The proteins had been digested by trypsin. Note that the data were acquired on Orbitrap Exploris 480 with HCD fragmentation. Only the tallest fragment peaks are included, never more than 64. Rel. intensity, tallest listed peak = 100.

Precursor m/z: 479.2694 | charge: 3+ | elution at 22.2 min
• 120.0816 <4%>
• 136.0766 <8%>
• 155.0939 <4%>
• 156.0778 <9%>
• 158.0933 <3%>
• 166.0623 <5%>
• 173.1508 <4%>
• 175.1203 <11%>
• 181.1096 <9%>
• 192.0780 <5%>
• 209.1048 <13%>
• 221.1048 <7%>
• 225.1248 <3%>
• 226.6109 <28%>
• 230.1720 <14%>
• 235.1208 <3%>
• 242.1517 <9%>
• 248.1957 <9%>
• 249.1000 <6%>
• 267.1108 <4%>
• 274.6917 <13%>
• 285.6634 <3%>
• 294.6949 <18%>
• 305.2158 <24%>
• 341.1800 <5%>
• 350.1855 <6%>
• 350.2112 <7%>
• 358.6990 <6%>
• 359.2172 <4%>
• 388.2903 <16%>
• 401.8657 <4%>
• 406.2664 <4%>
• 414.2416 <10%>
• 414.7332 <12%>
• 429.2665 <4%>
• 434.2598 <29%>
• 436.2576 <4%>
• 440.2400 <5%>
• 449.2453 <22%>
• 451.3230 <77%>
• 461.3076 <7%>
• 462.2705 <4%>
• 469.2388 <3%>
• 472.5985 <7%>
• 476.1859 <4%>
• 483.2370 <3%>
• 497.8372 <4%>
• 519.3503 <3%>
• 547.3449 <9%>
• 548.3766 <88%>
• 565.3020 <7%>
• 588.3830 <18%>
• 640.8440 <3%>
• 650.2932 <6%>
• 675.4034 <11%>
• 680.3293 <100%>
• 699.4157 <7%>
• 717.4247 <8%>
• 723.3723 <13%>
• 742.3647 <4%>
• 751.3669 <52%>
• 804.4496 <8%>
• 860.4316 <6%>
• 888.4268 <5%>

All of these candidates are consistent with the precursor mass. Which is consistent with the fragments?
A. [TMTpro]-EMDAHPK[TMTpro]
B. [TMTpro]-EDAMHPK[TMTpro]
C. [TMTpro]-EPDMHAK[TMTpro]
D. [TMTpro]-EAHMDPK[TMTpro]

Option A. The matched b and y ions number 9 for A, 6 for B, 2 for C and 5 for D.

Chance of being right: 0.99
Marked peaks:
ion	m/z
internal AH-CO	181.11
internal AH	209.10
internal HP	235.12
y2(2+)	274.69
cleaved tag	305.22
a1	406.27
b1	434.26
y5(2+)	436.26
y1	451.32
y2	548.38
b2	565.30
b3	680.33
a4	723.37
b4	751.37
a5	860.43
b5	888.43